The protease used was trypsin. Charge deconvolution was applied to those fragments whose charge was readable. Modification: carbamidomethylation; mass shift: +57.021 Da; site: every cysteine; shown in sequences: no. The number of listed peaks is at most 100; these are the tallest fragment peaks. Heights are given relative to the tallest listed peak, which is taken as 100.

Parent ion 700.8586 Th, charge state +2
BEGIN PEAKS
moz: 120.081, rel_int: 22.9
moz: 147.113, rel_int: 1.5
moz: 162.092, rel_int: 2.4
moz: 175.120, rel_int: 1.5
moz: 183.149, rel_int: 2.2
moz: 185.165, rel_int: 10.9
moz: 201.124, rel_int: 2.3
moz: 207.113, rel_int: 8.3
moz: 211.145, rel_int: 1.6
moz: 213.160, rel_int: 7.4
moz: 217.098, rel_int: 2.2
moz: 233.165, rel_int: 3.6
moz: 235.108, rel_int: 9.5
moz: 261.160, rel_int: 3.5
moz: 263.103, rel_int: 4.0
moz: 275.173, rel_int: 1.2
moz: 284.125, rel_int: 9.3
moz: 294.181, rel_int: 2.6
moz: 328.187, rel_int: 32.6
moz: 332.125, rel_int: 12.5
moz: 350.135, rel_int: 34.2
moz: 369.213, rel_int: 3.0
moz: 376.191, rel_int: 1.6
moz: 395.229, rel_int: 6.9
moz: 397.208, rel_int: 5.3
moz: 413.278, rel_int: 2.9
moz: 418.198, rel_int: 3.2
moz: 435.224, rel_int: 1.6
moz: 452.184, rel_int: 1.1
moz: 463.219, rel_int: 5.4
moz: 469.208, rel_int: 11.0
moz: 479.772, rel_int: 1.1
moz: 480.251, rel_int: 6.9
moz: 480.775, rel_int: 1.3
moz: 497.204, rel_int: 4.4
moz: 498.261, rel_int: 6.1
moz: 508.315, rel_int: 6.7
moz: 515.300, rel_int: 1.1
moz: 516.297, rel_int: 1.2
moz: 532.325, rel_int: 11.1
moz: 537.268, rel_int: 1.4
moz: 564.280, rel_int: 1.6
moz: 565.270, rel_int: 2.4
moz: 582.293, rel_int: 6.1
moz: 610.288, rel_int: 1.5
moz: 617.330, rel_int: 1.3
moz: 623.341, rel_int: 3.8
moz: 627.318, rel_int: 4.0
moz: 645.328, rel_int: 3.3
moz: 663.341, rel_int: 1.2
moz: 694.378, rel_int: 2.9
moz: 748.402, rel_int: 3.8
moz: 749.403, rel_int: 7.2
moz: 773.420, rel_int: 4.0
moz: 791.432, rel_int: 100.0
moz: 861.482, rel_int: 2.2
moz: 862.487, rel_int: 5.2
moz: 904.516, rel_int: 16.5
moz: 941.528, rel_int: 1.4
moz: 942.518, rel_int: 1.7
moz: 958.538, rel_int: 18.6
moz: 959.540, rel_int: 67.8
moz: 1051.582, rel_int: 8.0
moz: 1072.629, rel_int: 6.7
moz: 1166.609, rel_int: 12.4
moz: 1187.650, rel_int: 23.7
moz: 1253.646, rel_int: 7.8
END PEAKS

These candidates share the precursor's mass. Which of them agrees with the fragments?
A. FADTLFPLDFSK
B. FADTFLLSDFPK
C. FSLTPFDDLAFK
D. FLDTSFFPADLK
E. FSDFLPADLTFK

E
Matched b and y fragment ions: 3 for A, 3 for B, 6 for C, 5 for D and 15 for E.

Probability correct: 99%
Peaks accounted for:
y1 147.113
y2 294.181
y3 395.229
y4 508.315
y5 623.341
y6 694.378
y7 791.432
y8 904.516
y9 1051.582
y10 1166.609
y11 1253.646
b2 235.108
b3 350.135
b4 497.204
b5 610.288
y7-H2O 773.420
b2-H2O 217.098
b3-H2O 332.125
a2 207.113
a4 469.208
a5 582.293
int(LP-CO) 183.149
int(LP) 211.145
int(FL-CO) 233.165
int(FL) 261.160
int(DF) 263.103
int(PAD) 284.125
int(LPAD) 397.208
int(SDFL) 463.219
int(PADLTF) 645.328
imm(F) 120.081